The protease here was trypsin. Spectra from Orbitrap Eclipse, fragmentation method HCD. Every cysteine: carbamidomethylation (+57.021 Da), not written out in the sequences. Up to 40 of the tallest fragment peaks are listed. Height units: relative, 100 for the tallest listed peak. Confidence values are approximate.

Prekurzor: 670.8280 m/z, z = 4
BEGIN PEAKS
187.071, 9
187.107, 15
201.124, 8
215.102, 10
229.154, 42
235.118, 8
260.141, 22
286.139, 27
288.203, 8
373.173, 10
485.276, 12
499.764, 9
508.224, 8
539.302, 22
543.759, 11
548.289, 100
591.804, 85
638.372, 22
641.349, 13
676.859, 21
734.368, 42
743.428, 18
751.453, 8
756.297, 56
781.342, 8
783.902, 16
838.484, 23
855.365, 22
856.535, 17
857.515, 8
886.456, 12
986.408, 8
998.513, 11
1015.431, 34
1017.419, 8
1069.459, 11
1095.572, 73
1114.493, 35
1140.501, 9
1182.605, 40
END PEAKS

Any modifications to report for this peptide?
No modifications to list.

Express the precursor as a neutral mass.
Result 2679.283 Da; calc: (m/z − 1.00728) × 4.

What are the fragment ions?
288.203 -> y2+ +LR | 539.302 -> y4+ +NH | 638.372 -> y5+ +V | 751.453 -> y6+ +L | 838.484 -> y7+ +S | 998.513 -> y8+ +C | 499.764 -> y8++ | 1095.572 -> y9+ +P | 548.289 -> y9++ | 1182.605 -> y10+ +S | 591.804 -> y10++ | 641.349 -> y11++ +V | 676.859 -> y12++ +A | 734.368 -> y13++ +D | 783.902 -> y14++ +V | 260.141 -> b2+ +MK | 1015.431 -> b10+ | 508.224 -> b10++ | 1114.493 -> b11+ +V | 187.071 -> DA internal | 187.107 -> VS internal | 201.124 -> SL internal | 215.102 -> DV internal | 286.139 -> VDA internal | 373.173 -> DAVS internal

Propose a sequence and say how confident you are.
MKPPAACSGDVVDAVSPCSLVNHLR (99%)

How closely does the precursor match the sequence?
Calculation gives m/z 670.8306, hence an error of -3.8 ppm.

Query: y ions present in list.
y2, y4, y5, y6, y7, y8, y9, y10, y11, y12, y13 and y14.